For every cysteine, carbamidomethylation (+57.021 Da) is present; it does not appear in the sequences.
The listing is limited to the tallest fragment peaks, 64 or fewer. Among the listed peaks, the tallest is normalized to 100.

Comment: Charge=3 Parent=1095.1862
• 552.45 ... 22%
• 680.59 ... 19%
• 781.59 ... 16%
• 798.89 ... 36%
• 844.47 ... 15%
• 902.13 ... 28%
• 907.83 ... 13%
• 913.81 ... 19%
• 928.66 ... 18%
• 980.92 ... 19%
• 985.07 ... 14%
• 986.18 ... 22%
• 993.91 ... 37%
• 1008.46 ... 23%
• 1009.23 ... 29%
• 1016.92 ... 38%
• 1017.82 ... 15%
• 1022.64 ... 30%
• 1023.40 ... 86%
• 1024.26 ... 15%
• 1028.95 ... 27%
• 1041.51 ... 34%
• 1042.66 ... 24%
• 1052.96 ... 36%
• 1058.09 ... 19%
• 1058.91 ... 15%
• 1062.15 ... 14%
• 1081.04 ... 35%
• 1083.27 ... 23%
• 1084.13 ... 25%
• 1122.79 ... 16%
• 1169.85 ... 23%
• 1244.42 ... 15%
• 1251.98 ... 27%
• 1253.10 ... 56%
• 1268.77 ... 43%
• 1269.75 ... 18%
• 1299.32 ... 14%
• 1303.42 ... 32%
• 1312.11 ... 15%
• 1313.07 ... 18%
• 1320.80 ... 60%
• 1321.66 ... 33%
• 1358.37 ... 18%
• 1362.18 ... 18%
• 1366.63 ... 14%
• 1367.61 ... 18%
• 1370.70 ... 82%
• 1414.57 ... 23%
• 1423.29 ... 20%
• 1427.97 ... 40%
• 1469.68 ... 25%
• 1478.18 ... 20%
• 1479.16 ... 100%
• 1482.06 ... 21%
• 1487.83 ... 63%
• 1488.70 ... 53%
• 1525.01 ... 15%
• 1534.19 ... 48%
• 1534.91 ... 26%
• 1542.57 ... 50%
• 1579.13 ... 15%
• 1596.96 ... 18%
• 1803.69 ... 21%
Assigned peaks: 552.45 (y4); 680.59 (y5); 1268.77 (y10); 1367.61 (y11); 1596.96 (y13); 798.89 (y13²⁺); 993.91 (y17²⁺); 1058.09 (y18²⁺); 1251.98 (y21²⁺); 1320.80 (y22²⁺); 1427.97 (y24²⁺); 1478.18 (y25²⁺); 1542.57 (y26²⁺); 1041.51 (b9); 844.47 (b15²⁺); 902.13 (b16²⁺); 1008.46 (b18²⁺); 1366.63 (b24²⁺); 1423.29 (b25²⁺); 1487.83 (b26²⁺); 986.18 (y25³⁺ or b26-H2O³⁺); 1042.66 (b9+i); 1269.75 (y10+i)
Sequences that fit:
* TVQTDVHFLKEGCGDDNVCNSNLKLEYK [near certain, 99%]
Calculated mass: 3282.5285 Da; Error: +2.5 ppm; Matched intensity: 36%; Bond coverage: 16 of 27; Source protein: Integrin alpha-6 (Itga6, Q61739); Protein positions: 614-641; Taxon: Mus musculus

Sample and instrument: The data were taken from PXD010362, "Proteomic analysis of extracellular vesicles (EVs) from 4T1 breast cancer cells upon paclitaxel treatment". Taxonomy: Mus musculus. Recorded for this sample: strain: 4T1; material: extracellular vesicles; treatment: vehicle (cremophor); time: 72 h; medium: EV-depleted medium with 5% FBS. Instrument for these spectra: LTQ Orbitrap Elite. The fragment scans are low resolution (about ±0.5 m/z).